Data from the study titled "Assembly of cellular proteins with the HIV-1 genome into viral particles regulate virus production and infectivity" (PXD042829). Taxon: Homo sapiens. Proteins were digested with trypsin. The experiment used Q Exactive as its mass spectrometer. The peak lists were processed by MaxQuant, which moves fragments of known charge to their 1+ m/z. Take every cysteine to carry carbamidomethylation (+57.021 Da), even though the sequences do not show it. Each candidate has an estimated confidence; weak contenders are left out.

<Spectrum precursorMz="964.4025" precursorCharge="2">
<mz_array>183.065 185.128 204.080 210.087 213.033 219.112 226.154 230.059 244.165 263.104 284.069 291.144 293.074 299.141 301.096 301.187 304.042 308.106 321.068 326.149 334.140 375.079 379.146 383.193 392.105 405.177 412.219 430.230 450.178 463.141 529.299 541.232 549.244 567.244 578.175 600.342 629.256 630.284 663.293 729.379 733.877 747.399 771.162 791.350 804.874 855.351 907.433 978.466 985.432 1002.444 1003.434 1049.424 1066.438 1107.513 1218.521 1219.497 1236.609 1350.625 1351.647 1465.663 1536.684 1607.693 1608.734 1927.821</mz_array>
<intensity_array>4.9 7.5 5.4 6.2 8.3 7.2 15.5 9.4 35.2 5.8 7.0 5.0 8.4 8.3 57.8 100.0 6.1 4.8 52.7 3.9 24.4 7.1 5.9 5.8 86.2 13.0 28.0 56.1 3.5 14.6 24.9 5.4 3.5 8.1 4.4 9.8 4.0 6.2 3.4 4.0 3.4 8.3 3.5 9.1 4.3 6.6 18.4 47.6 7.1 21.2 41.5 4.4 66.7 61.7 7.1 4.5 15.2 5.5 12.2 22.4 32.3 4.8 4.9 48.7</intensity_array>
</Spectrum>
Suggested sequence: CCAADDKEACFAVEGPK, very high
Chemical formula: C78H122N22O29S3; Calculated monoisotopic mass: 1926.7910 Da; Matched intensity: 58%; Bond coverage: 13 of 16; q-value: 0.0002; Protein match: Albumin (ALB, P02769); Residues: 581-597; Organism: Bos taurus; Residues whose order the peaks leave open: D6-K7, P16-K17
Peak annotations:
219.112,int. FA
226.154,y2-H2O
244.165,y2
293.074,a2
301.187,y3
308.106,int. CF
321.068,b2
379.146,int. ACF
383.193,int. VEGP
392.105,b3
412.219,y4-H2O
430.230,y4
450.178,int. ACFA
463.141,b4
529.299,y5
578.175,b5
600.342,y6
747.399,y7
907.433,y8
978.466,y9
1107.513,y10
1350.625,y12
1465.663,y13
1536.684,y14